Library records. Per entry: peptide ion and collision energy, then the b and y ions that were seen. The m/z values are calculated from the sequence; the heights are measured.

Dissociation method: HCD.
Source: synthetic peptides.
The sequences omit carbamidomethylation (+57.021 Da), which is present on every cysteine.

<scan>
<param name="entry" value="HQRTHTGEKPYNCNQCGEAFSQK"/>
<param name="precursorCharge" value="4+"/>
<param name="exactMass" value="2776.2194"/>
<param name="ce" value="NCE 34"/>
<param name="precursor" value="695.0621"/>
<masses>147.113 266.125 275.171 330.670 359.185 362.203 381.194 445.890 474.226 509.272 523.274 538.273 575.262 580.309 586.800 617.948 668.331 671.292 690.299 709.352 725.353 766.373 805.368 862.390 926.404 926.419 947.444 1054.462 1075.539 1168.505</masses>
<heights>37 13 28 26 10 79 12 11 47 45 15 36 39 50 19 42 34 10 13 15 31 100 24 37 97 97 20 20 13 13</heights>
<ion>"y1" "b2" "y2" "b5^2" "b9^3" "y3" "b6^2" "b11^3" "b8^2" "y4" "b4" "b9^2" "b14^3" "y5" "b10^2" "b15^3" "b11^2" "b16^3" "b17^3" "y6" "b12^2" "y7" "b13^2" "b14^2" "y8" "b15^2" "b8" "y9" "b9" "y10"</ion>
</scan>

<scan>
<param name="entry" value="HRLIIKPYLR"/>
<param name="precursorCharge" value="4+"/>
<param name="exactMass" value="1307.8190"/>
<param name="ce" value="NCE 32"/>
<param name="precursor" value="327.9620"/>
<masses>147.587 175.119 204.129 260.671 274.663 286.861 288.203 294.167 317.213 338.711 381.261 395.253 407.251 429.787 451.266 520.335 548.319 633.419 676.414 761.514 789.498</masses>
<heights>15 53 15 24 22 6 72 25 12 2 2 2 26 2 100 69 78 28 7 3 5</heights>
<ion>"b2^2" "y1" "b3^2" "b4^2" "y4^2" "b7^3" "y2" "b2" "b5^2" "y5^2" "b6^2" "y6^2" "b3" "b7^2" "y3" "b4" "y4" "b5" "y5" "b6" "y6"</ion>
</scan>

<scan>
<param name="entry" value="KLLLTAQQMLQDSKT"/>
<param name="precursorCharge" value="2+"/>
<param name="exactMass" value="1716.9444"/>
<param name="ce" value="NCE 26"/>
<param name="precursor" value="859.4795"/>
<masses>120.066 242.186 248.160 335.193 355.270 450.219 468.354 569.402 578.278 640.439 691.362 692.387 768.498 799.950 822.403 896.556 950.461 1027.597 1078.520 1140.681 1149.557 1250.604 1268.740 1383.766 1470.798 1476.773</masses>
<heights>28 34 39 60 47 65 100 37 56 44 53 20 21 84 30 35 31 49 34 73 62 93 39 29 19 18</heights>
<ion>"y1" "b2" "y2" "y3" "b3" "y4" "b4" "b5" "y5" "b6" "y6" "b12^2" "b7" "b14^2" "y7" "b8" "y8" "b9" "y9" "b10" "y10" "y11" "b11" "b12" "b13" "y13"</ion>
</scan>

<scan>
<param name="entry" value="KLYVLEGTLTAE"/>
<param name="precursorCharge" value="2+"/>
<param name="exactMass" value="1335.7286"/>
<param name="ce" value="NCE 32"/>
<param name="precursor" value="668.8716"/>
<masses>148.060 219.098 242.186 320.145 373.726 402.237 405.250 433.229 452.761 504.318 559.826 591.298 595.345 617.402 746.445 803.466 833.425 904.514 1017.598 1118.646 1189.683</masses>
<heights>93 100 6 21 2 2 12 5 8 27 16 2 3 26 28 21 2 69 44 31 8</heights>
<ion>"y1" "y2" "b2" "y3" "b6^2" "b7^2" "b3" "y4" "b8^2" "b4" "b10^2" "y6" "b11^2" "b5" "b6" "b7" "y8" "b8" "b9" "b10" "b11"</ion>
</scan>

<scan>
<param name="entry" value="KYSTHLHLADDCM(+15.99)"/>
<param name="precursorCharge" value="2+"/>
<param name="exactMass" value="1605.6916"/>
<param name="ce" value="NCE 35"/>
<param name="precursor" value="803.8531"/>
<masses>166.053 292.166 326.084 379.198 434.227 441.111 480.245 490.769 526.288 556.138 583.801 617.304 627.175 641.315 721.330 730.388 867.447 877.318 980.531 1051.568 1127.461 1166.595 1281.622 1315.541 1441.653</masses>
<heights>97 17 100 6 16 19 5 13 13 9 14 24 15 29 13 37 31 18 23 13 3 10 11 5 2</heights>
<ion>"y1" "b2" "y2" "b3" "b7^2" "y3" "b4" "b8^2" "b9^2" "y4" "b10^2" "b5" "y5" "b11^2" "b12^2" "b6" "b7" "y7" "b8" "b9" "y9" "b10" "b11" "y11" "b12"</ion>
</scan>

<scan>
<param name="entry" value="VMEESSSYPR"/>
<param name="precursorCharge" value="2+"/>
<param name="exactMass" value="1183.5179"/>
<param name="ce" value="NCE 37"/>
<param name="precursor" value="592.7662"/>
<masses>175.119 231.116 272.172 305.153 360.159 435.235 522.267 609.299 696.331 825.374 954.416 1085.457</masses>
<heights>8 22 25 1 5 9 14 22 56 53 100 22</heights>
<ion>"y1" "b2" "y2" "y5^2" "b3" "y3" "y4" "y5" "y6" "y7" "y8" "y9"</ion>
</scan>

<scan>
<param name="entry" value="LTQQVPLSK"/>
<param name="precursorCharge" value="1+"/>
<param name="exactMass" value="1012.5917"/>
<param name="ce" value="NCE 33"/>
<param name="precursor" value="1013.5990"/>
<masses>147.113 215.139 234.145 343.198 347.229 444.282 471.256 543.350 570.325 667.377 671.409 780.461 799.467 867.493 900.515</masses>
<heights>1 2 18 5 4 100 30 11 12 1 2 1 2 1 1</heights>
<ion>"y1" "b2" "y2" "b3" "y3" "y4" "b4" "y5" "b5" "b6" "y6" "b7" "y7" "b8" "y8"</ion>
</scan>

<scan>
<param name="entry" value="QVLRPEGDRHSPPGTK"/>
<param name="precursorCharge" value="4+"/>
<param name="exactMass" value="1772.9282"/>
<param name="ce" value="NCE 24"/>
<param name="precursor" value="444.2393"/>
<masses>147.113 228.134 248.160 250.147 293.663 305.182 351.181 362.193 402.235 426.546 440.243 478.580 499.287 516.274 526.268 543.281 549.297 586.320 590.789 638.331 639.315 723.378</masses>
<heights>2 1 1 2 1 1 1 1 3 4 100 14 2 25 2 1 5 31 1 1 7 1</heights>
<ion>"y1" "b2" "y2" "y5^2" "y6^2" "y3" "y10^3" "y7^2" "y4" "y12^3" "y8^2" "y13^3" "y5" "y14^3" "y10^2" "b15^3" "y15^3" "y6" "y11^2" "b11^2" "y12^2" "y7"</ion>
</scan>

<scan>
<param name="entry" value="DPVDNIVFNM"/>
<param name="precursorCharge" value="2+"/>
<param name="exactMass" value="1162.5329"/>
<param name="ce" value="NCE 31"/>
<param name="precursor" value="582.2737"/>
<masses>150.058 213.087 264.101 312.155 411.170 427.182 541.225 654.309 753.378 900.446</masses>
<heights>67 5 46 20 9 7 36 100 61 20</heights>
<ion>"y1" "b2" "y2" "b3" "y3" "b4" "b5" "b6" "b7" "b8"</ion>
</scan>

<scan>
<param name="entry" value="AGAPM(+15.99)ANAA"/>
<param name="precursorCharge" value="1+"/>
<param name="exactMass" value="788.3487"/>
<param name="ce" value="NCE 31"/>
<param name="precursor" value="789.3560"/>
<masses>444.191 515.228 590.260 629.271 700.308</masses>
<heights>15 19 100 9 9</heights>
<ion>"b5" "b6" "y6" "b7" "b8"</ion>
</scan>

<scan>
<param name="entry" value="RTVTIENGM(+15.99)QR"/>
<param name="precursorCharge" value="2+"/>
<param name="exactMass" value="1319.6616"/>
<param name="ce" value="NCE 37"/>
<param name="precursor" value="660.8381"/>
<masses>175.119 303.178 571.356 700.399 814.442 871.463 1164.568</masses>
<heights>100 37 34 62 20 29 14</heights>
<ion>"y1" "y2" "b5" "b6" "b7" "b8" "y10"</ion>
</scan>

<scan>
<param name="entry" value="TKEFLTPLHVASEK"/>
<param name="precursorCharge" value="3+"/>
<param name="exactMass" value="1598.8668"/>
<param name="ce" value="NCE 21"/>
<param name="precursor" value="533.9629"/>
<masses>147.113 230.150 276.155 335.680 359.193 360.700 409.226 434.225 440.748 465.768 491.272 506.261 533.293 534.298 547.814 583.832 619.345 619.351 621.348 670.352 685.869 720.393 727.388 880.489 930.529 981.536</masses>
<heights>1 2 1 1 1 1 1 1 2 1 1 1 5 100 1 1 1 1 2 1 7 1 1 1 1 1</heights>
<ion>"y1" "b2" "y2" "y6^2" "b3" "b6^2" "b7^2" "y4" "y8^2" "b8^2" "y9^2" "b4" "y5" "b9^2" "y10^2" "b10^2" "b5" "b11^2" "y11^2" "y6" "y12^2" "b6" "b13^2" "y8" "b8" "y9"</ion>
</scan>